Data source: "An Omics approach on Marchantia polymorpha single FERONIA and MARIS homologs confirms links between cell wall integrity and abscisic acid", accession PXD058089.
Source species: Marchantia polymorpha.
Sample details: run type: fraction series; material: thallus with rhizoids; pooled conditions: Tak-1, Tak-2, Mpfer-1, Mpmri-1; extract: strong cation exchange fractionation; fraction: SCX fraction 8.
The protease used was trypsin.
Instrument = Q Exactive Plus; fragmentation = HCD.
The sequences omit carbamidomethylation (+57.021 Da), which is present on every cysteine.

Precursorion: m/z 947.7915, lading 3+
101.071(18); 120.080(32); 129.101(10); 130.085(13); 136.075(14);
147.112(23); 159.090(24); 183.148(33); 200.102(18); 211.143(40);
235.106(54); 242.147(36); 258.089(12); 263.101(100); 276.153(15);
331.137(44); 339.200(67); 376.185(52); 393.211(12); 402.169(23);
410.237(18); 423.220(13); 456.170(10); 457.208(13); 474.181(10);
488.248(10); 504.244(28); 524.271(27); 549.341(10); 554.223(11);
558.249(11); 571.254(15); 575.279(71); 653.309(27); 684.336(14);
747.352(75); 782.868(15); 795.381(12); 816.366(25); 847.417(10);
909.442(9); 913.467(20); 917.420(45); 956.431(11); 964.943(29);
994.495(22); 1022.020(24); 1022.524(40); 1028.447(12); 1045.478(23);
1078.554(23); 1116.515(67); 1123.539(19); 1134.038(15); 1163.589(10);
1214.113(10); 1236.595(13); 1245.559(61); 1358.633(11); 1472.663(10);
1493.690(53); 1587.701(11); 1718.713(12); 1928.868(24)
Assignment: DFLQAPLQPLMDNLEAQTYETFEK
Confidence: 99%
Calculated mass: 2840.3579 Da; Mass error: -1.8 ppm; Matched intensity: 69%; Bond coverage: 19 of 23; Precursor neutral mass: 2840.353 Da; Stretches of unproven order: P6-Q8, P9-M11
Labelled peaks: [(147.112, "y1"), (276.153, "y2"), (423.220, "y3"), (524.271, "y4"), (653.309, "y5"), (816.366, "y6"), (917.420, "y7"), (1045.478, "y8"), (1116.515, "y9"), (1245.559, "y10"), (1358.633, "y11"), (1472.663, "y12"), (1587.701, "y13"), (1928.868, "y16"), (964.943, "y16²⁺"), (1134.038, "y19²⁺"), (909.442, "y23³⁺"), (263.101, "b2"), (376.185, "b3"), (504.244, "b4"), (575.279, "b5"), (913.467, "b8"), (129.101, "y1-H2O"), (130.085, "y1-NH3"), (1028.447, "y8-NH3"), (956.431, "y16-NH3²⁺"), (558.249, "b5-NH3"), (235.106, "a2"), (183.148, "PL-CO internal"), (200.102, "QA internal"), (211.143, "PL internal"), (242.147, "LQ internal"), (339.200, "PLQ internal"), (410.237, "LQAP internal"), (457.208, "PLMD internal"), (571.254, "PLMDN internal"), (684.336, "PLMDNL internal"), (101.071, "Q immonium"), (120.080, "F immonium"), (136.075, "Y immonium")]